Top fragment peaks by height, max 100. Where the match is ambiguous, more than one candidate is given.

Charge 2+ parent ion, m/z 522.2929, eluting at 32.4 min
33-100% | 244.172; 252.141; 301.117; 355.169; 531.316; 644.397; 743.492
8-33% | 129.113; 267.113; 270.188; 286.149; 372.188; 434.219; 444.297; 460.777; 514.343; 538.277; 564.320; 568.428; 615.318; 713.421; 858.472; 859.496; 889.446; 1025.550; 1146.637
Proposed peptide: ANDVLSSIPK, almost certain, 99%
Modifications: none
Molecular formula: C45H78N12O16
Monoisotopic mass: 1042.5659 Da
Precursor error: +5.1 ppm
Explained intensity: 46%
Bond coverage: 6 of 9
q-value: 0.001
Observed mass: 1042.571 Da
What each peak is: 244.172 y2, 301.117 b3, 444.297 y4, 531.316 y5, 644.397 y6, 743.492 y7, 858.472 y8

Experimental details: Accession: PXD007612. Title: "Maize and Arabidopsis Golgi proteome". The study's record names Arabidopsis thaliana and Zea mays. Protein digestion was performed with trypsin. Analysis was carried out on TripleTOF 5600.